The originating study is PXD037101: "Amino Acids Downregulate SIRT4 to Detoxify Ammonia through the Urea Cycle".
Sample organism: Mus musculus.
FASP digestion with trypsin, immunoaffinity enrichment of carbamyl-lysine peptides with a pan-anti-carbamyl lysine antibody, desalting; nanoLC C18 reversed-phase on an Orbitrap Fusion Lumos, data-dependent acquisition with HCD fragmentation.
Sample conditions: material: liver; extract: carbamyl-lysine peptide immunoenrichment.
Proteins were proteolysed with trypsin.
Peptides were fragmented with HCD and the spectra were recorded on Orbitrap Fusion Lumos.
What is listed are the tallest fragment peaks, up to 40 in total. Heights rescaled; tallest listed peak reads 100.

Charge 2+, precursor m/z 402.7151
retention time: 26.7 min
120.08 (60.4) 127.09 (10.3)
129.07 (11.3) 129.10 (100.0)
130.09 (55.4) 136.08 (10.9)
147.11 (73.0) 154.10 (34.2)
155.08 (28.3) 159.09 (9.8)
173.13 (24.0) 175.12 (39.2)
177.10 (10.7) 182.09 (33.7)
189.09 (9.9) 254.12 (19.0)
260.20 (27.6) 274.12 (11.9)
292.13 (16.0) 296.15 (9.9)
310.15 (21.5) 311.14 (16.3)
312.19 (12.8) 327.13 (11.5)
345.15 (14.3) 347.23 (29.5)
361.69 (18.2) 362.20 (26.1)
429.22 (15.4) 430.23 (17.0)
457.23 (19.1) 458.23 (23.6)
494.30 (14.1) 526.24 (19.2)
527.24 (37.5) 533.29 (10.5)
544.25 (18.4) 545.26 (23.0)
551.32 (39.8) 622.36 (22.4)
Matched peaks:
- 147.11: y1
- 260.20: y2
- 347.23: y3
- 494.30: y4
- 551.32: y5
- 622.36: y6
- 129.10: y1-H2O
- 130.09: y1-NH3
- 155.08: a2
- 274.12: int(GFS-H2O)
- 292.13: int(GFS)
- 120.08: Imm-F
Shortlist:
* (-17.03)-QAAGFSLK [0.99]
PTMs: cyclisation to pyroglutamate on the N-terminus | Elemental formula: C37H57N9O11 | Monoisotopic mass: 803.4178 Da | Explained intensity: 48% | Backbone bonds with an ion: 6 of 7 | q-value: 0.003 | Source protein: Nicotinate-nucleotide pyrophosphorylase [carboxylating] (Qprt, Q91X91)